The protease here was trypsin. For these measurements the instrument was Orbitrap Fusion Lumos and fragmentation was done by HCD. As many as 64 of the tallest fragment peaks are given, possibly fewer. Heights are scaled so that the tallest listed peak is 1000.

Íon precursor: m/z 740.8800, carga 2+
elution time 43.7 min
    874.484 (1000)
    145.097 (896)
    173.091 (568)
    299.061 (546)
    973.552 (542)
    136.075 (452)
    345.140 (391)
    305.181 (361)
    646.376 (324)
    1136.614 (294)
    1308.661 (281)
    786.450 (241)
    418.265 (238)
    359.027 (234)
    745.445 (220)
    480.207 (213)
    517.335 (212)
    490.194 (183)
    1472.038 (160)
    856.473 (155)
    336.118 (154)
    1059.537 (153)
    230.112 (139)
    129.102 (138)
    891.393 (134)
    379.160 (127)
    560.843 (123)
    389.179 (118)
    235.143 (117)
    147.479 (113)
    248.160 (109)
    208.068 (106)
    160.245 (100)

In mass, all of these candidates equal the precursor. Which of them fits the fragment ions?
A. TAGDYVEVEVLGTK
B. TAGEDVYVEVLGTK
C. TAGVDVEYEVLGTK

A fits best. In terms of matched b and y ions, the counts are 13 for A, 9 for B and 8 for C.

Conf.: 0.99
Annotation: 874.484 = y8; 145.097 = a2; 173.091 = b2; 973.552 = y9; 136.075 = Imm-Y; 345.140 = b4; 305.181 = y3; 646.376 = y6; 1136.614 = y10; 1308.661 = y12; 418.265 = y4; 745.445 = y7; 517.335 = y5; 490.194 = b5-H2O; 856.473 = y8-H2O; 336.118 = GDY internal; 230.112 = b3; 129.102 = y1-H2O; 248.160 = y2